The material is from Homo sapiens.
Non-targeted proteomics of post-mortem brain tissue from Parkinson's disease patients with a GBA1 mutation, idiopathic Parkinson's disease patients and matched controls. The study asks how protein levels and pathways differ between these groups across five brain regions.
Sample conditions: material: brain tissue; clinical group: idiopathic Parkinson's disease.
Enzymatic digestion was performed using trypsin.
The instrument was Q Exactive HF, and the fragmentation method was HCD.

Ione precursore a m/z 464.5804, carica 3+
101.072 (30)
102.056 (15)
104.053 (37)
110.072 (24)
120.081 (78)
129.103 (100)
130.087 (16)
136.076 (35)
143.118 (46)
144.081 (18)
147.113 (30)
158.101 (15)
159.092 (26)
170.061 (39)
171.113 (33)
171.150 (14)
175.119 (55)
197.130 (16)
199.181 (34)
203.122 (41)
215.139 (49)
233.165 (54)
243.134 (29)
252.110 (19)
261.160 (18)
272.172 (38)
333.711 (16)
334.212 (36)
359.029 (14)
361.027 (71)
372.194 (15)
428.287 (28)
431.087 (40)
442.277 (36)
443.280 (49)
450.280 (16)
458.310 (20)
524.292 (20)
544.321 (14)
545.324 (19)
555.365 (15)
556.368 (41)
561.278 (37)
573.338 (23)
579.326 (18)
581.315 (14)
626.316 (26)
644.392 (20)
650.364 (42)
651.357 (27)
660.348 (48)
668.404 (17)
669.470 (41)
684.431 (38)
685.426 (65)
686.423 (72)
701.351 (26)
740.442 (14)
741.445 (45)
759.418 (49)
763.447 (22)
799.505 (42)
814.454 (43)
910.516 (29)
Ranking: {"MVNHFIAEFKR": "confident"}
Calculated mass: 1390.7180 Da | Mass error: +1.0 ppm | Intensity explained: 19% | Backbone bonds with an ion: 8 of 10 | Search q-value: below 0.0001 | Observed mass: 1390.719 Da
Assignments: 102.06 (immonium E) | 104.05 (immonium M) | 110.07 (immonium H) | 120.08 (immonium F) | 175.12 (y1) | 203.12 (a2) | 450.28 (y3) | 524.29 (y8 2+) | 579.33 (y4) | 581.32 (y9 2+) | 650.36 (y5) | 763.45 (y6) | 910.52 (y7)